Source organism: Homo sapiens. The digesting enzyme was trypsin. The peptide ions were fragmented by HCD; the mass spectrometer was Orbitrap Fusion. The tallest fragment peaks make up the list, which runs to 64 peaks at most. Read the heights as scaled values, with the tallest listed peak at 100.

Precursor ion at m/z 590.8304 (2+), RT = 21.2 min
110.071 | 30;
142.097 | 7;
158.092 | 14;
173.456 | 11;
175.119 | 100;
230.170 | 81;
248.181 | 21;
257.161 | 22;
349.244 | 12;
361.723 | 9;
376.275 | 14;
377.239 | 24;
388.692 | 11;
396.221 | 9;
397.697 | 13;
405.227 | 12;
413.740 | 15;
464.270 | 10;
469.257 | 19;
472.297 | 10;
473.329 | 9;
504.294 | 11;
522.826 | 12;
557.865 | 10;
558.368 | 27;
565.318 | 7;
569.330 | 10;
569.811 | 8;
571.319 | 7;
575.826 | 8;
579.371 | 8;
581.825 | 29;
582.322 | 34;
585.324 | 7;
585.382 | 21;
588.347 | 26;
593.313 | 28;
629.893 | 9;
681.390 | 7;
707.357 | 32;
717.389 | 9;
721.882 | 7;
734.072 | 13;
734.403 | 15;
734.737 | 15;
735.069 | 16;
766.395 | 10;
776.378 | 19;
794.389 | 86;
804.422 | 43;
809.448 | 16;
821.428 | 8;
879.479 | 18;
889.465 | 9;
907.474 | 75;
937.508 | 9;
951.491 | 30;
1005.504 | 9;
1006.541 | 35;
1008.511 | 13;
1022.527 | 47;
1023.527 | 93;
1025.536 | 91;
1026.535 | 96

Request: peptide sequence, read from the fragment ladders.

The precursor's neutral mass is 1179.646 Da, given m/z 590.8304 and charge 2+.

With water plus a proton (19.018) as the starting point, the y ladder from the C-terminus reads:
y1 175.119: +156.101 = R
y? 588.347: +413.228 = an unresolved gap
y? 717.389: +129.042 = E
y? 804.422: +87.033 = S
Spacing between the final y ion and MH+: 376.23 = F with the terminal +229.16

We read the b series from the N-terminus, starting from a proton (1.007):
b1 377.239: +376.232 = F with the terminal +229.16
b2 464.270: +87.031 = S
b3 593.313: +129.043 = E
b4 707.357: +114.044 = N
b5 794.389: +87.032 = S
b6 907.474: +113.085 = L/I
b7 1006.541: +99.067 = V
From the last b ion to the whole peptide (MH+, less water): 156.10 = R

The peptide [TMT6plex]-FSENSLVR is the match, with a theoretical mass of 1179.645 Da. The ladders do not distinguish L from I.

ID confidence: secure, 99%
Annotated peaks:
| m/z | ion |
|---|---|
| 175.119 | y1 |
| 588.347 | y5 |
| 717.389 | y6 |
| 804.422 | y7 |
| 377.239 | b1 |
| 464.270 | b2 |
| 593.313 | b3 |
| 707.357 | b4 |
| 794.389 | b5 |
| 907.474 | b6 |
| 1006.541 | b7 |
| 158.092 | y1-NH3 |
| 257.161 | y2-NH3 |
| 571.319 | y5-NH3 |
| 776.378 | b5-H2O |
| 889.465 | b6-H2O |
| 349.244 | a1 |
| 565.318 | a3 |
| 766.395 | a5 |
| 879.479 | a6 |
| 581.825 | parent-H2O(2+) |
| 582.322 | parent-NH3(2+) |
| 230.170 | tag ion |